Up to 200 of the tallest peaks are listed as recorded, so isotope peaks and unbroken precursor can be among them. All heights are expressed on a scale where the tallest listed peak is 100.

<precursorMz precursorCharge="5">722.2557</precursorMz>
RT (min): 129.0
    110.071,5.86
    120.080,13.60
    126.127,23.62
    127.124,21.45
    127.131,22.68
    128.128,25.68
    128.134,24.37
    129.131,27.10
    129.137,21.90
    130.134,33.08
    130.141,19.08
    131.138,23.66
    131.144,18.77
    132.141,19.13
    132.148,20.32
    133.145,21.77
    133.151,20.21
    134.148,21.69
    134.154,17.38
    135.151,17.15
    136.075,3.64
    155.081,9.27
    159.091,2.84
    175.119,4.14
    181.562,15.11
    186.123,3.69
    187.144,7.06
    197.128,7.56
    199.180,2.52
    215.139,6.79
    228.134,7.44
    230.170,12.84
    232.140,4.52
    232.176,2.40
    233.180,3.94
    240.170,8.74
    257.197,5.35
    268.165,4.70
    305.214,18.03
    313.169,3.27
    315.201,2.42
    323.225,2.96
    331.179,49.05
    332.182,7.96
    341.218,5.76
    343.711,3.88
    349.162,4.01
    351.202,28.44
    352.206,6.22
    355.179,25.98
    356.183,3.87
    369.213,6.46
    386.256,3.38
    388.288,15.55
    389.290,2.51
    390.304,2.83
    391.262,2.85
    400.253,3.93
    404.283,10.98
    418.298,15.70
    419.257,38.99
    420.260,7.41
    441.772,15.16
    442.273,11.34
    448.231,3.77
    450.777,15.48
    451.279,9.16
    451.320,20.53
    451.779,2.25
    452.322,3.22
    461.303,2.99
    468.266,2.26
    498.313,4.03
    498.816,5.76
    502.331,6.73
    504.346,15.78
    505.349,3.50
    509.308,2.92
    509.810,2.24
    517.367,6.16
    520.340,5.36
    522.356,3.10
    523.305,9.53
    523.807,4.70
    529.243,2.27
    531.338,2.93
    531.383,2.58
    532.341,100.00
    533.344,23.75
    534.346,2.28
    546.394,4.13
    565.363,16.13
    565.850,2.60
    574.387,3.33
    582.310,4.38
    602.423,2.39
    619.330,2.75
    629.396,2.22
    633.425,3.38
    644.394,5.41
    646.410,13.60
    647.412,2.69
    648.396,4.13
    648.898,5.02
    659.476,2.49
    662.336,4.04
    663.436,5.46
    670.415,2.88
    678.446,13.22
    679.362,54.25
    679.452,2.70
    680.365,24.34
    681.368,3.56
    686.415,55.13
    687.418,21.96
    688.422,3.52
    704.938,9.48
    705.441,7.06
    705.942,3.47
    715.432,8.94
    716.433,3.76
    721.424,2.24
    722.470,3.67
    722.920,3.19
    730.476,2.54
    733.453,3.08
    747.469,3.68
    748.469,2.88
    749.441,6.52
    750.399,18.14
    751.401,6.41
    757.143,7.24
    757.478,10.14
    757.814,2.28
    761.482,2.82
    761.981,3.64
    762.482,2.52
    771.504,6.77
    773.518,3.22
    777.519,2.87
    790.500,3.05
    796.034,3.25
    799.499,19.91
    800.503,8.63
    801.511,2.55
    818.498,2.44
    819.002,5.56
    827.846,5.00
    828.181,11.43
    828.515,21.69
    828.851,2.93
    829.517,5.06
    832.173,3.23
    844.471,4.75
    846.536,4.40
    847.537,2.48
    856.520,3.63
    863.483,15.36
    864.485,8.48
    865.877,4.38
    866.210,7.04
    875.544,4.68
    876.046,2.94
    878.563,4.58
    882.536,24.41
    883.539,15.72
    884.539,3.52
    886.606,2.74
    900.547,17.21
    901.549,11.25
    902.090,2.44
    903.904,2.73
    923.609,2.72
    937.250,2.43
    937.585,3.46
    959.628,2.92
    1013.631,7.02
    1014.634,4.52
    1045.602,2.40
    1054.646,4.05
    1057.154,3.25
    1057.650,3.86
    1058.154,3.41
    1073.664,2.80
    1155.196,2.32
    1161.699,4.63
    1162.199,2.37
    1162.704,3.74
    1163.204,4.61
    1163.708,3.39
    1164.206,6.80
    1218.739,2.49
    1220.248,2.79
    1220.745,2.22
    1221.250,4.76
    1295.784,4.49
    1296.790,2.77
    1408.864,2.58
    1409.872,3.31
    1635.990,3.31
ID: (tmtpro)-NIPGITLLNVSK(tmtpro)LNILK(tmtpro)LAPGGHVGR (0.99)
Chemical formula: C146[13C]21H287N39[15N]6O41
Error: +3.8 ppm
Intensity explained: 61%
Protein: Large ribosomal subunit protein uL4 (RPL4, P36578)
Location: 223-248
Residues the ladder does not order: N9-L13, H23-V24
Assignments:
mz,ion
175.119,y1
232.140,y2
468.266,y4
582.310,y6
679.362,y7
750.399,y8
863.483,y9
1295.784,y10
648.396,y10^2
1408.864,y11
704.938,y11^2
761.482,y12^2
1635.990,y13
818.498,y13^2
827.846,y18^3
419.257,b1
532.341,b2
629.396,b3
686.415,b4
799.499,b5
900.547,b6
1013.631,b7
662.336,y7-NH3
882.536,b6-H2O
391.262,a1
504.346,a2
771.504,a5
268.165,int IPG
341.218,int LLN
349.162,int PGGH
369.213,int PGIT
448.231,int PGGHV
633.425,int SK(tmtpro)L
659.476,int ILK(tmtpro)
733.453,int NVSK(tmtpro)
747.469,int SK(tmtpro)LN
773.518,int K(tmtpro)LNI
110.071,imm(H)
305.214,intact tag
126.127,reporter
127.124,reporter
127.131,reporter
128.128,reporter
128.134,reporter
129.131,reporter
129.137,reporter
130.134,reporter
130.141,reporter
131.138,reporter
131.144,reporter
132.141,reporter
132.148,reporter
133.145,reporter
133.151,reporter
134.148,reporter
134.154,reporter
135.151,reporter
420.260,b1+i
505.349,a2+i
533.344,b2+i
534.346,b2+2i
648.898,y10^2+i
680.365,y7+i
681.368,y7+2i
687.418,b4+i
688.422,b4+2i
705.441,y11^2+i
705.942,y11^2+2i
748.469,int SK(tmtpro)LN+i
751.401,y8+i
761.981,y12^2+i
762.482,y12^2+2i
800.503,b5+i
801.511,b5+2i
828.181,y18^3+i
828.515,y18^3+2i
828.851,y18^3+3i
864.485,y9+i
883.539,b6-H2O+i
884.539,b6-H2O+2i
901.549,b6+i
1014.634,b7+i
1296.790,y10+i
1409.872,y11+i

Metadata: Sample from Homo sapiens. The study develops a plate-based, low-input, 18-plex TMT reactive cysteine profiling platform and uses it to screen electrophile libraries and covalent drugs for cysteine engagement in native human cell proteomes. Compound-treated lysates are labelled with a desthiobiotin iodoacetamide probe, multiplexed with TMT, enriched on streptavidin and analysed by LC-MS/MS. Conditions of this sample: strain: HEK293T; material: cell lysate; extract: DBIA-labelled cysteine peptides, streptavidin enrichment. The digesting enzyme was trypsin. Mass spectrometer Orbitrap Eclipse, fragmentation HCD.